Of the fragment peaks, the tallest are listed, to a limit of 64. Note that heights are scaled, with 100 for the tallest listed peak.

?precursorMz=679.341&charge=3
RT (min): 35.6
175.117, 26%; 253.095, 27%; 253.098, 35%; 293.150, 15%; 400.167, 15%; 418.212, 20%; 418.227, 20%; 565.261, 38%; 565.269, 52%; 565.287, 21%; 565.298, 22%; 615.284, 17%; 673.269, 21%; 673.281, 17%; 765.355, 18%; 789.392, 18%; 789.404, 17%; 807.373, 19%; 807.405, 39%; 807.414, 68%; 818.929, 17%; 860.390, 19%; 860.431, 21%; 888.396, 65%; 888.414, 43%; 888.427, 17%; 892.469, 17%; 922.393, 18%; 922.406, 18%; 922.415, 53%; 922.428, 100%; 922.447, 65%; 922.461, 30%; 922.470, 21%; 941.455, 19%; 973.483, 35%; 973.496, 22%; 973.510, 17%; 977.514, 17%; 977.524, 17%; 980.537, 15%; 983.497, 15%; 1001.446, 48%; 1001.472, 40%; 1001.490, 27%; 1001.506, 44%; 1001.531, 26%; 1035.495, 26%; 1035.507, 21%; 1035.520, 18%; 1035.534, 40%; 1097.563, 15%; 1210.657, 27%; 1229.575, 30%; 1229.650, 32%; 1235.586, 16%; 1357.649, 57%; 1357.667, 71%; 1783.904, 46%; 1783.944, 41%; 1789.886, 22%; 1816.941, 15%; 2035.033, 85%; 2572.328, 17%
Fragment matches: 175.12 (y1+), 418.21 (y3+), 565.27 (y4+), 807.41 (y6+), 922.43 (y7+), 1035.51 (y8+), 1235.59 (y10+), 818.93 (y14++), 1783.90 (y15+), 892.47 (y15++), 253.10 (b2+), 400.17 (b3+), 888.40 (b8+), 1001.47 (b9+), 1229.58 (b11+), 615.28 (b11++), 789.39 (y6-H2O+), 983.50 (b9-H2O+), 1097.56 (b10-NH3+), 860.39 (a8+), 973.48 (a9+)
Assignment: DHFSRASSIIDELFQDR, probability 0.99
Mods: none
Calculated monoisotopic mass: 2034.9759 Da
Share of listed intensity explained: 33%
Bonds covered: 10 of 16
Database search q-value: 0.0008
Organism: Homo sapiens
Neutral mass: 2035.001 Da
Stretches of unproven order: D1-H2, S4-S7, E12-L13, Q15-D16

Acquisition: Derived from Homo sapiens. Digestion enzyme: none used. The instrument used was TripleTOF 5600.